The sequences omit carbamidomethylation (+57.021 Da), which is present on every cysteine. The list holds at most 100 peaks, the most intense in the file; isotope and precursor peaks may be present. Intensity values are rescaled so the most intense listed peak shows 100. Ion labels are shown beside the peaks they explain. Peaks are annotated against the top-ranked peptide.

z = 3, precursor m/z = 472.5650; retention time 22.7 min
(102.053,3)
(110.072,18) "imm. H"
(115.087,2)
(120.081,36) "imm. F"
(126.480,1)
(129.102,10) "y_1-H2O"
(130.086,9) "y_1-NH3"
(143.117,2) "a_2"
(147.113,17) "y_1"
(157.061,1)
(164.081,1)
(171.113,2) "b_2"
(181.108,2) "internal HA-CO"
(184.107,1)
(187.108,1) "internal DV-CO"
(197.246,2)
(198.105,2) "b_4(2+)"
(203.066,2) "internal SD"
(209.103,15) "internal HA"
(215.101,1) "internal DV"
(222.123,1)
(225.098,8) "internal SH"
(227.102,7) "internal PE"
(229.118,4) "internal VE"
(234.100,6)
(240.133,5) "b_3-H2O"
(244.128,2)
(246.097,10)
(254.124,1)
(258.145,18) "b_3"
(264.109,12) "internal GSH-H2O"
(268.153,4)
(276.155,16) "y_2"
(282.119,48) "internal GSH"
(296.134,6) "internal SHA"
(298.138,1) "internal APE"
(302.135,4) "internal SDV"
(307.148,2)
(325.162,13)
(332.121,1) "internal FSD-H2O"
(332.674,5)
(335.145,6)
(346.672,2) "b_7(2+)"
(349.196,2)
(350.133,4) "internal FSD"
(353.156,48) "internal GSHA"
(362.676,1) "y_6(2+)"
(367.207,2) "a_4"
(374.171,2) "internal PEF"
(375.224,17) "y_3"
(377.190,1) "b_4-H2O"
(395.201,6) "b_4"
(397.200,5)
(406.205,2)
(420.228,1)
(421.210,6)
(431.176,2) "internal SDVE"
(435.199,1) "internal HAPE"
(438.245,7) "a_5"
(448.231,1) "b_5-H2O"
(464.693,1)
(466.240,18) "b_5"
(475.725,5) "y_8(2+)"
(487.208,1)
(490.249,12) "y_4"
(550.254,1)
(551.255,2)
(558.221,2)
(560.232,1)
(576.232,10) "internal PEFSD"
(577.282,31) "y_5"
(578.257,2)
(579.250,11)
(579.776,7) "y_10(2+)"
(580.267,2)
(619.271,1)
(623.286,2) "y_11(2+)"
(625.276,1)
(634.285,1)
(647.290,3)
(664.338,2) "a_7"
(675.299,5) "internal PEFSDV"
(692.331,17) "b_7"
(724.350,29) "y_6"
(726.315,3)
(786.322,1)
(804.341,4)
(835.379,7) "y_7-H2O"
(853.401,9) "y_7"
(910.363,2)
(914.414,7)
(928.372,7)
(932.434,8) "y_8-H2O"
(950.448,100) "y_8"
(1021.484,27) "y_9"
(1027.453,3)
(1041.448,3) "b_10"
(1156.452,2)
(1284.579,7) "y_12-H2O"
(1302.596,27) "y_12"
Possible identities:
#1 IGSHAPEFSDVEK, 99%
Modifications: none; Precursor mass error: +0.2 ppm; Intensity explained: 83%; Backbone bonds with an ion: 12 of 12; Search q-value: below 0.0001; Organism: Sordaria macrospora

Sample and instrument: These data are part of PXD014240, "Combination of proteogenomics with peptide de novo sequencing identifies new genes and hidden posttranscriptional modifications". The analysed material came from Sordaria macrospora. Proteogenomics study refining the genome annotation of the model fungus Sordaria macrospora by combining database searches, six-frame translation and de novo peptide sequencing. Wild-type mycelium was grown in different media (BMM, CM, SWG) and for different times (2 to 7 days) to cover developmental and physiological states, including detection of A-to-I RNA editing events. Sample details: strain: R19027 (wild type); genotype: wild type; genome: PRJNA391581; material: mycelium; time: 7 days; medium: BMM liquid medium; method: trypsin digestion, pH 8. For digestion, trypsin was used.